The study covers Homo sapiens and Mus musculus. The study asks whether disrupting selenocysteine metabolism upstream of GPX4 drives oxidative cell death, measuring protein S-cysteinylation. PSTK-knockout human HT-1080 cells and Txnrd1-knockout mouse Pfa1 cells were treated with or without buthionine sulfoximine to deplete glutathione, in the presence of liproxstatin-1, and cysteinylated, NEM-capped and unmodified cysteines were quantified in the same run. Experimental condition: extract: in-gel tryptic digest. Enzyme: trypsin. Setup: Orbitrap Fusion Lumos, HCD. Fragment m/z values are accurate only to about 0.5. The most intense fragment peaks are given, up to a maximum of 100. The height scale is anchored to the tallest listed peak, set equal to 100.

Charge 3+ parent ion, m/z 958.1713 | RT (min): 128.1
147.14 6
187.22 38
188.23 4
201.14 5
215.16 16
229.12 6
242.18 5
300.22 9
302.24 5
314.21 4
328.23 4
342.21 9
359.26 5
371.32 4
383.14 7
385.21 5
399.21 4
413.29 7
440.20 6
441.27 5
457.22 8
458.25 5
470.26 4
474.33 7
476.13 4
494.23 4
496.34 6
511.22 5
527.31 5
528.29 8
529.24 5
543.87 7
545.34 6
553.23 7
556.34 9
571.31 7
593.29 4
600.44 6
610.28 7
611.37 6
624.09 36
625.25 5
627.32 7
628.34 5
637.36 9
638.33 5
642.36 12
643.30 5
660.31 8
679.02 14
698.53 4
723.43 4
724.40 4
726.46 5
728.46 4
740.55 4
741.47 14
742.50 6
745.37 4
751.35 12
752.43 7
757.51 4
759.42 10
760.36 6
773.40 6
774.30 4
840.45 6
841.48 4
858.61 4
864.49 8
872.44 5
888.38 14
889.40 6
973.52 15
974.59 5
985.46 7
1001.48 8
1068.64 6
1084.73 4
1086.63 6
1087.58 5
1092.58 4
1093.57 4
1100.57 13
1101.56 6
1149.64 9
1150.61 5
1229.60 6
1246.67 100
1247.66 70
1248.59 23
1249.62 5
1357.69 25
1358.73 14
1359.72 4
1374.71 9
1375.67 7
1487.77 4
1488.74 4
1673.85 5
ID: TISSSLAVVDLIDAIQPGC[Nethylmaleimide]INYDLVK
Chance of being right: 0.99
Mods: N-ethylmaleimide on C19
Formula: C128H210N30O42S
Calculated monoisotopic mass: 2871.4940 Da
Mass error: -0.7 ppm
Cleavages seen: 19 of 25
Measured neutral mass: 2871.492 Da
Residues the ladder does not order: T1-I2, S4-A7, D13-A14, L24-V25
Labelled peaks: y1+ at 147.14, a2+ at 187.22, b2+ at 215.16, y2-NH3+ at 229.12, b3+ at 302.24, y3-NH3+ at 342.21, y3+ at 359.26, y4-NH3+ at 457.22, y4+ at 474.33, b6-H2O+ at 571.31, y10++ at 624.09, y5+ at 637.36, y5+ isotope at 638.33, b7-H2O+ at 642.36, b7-H2O+ isotope at 643.30, b7+ at 660.31, b8-H2O+ at 741.47, b8-H2O+ isotope at 742.50, y6+ at 751.35, y6+ isotope at 752.43, b8+ at 759.42, b8+ isotope at 760.36, b9-H2O+ at 840.45, b9-H2O+ isotope at 841.48, b9+ at 858.61, y7+ at 864.49, b10+ at 973.52, b10+ isotope at 974.59, b11-H2O+ at 1068.64, b11+ at 1086.63, y8+ at 1092.58, y9+ at 1149.64, y9+ isotope at 1150.61, y10-NH3+ at 1229.60, y10+ at 1246.67, y10+ isotope at 1247.66, y11-NH3+ at 1357.69, y11-NH3+ isotope at 1358.73, y11+ at 1374.71, y11+ isotope at 1375.67, y12+ at 1487.77, y12+ isotope at 1488.74, y14+ at 1673.85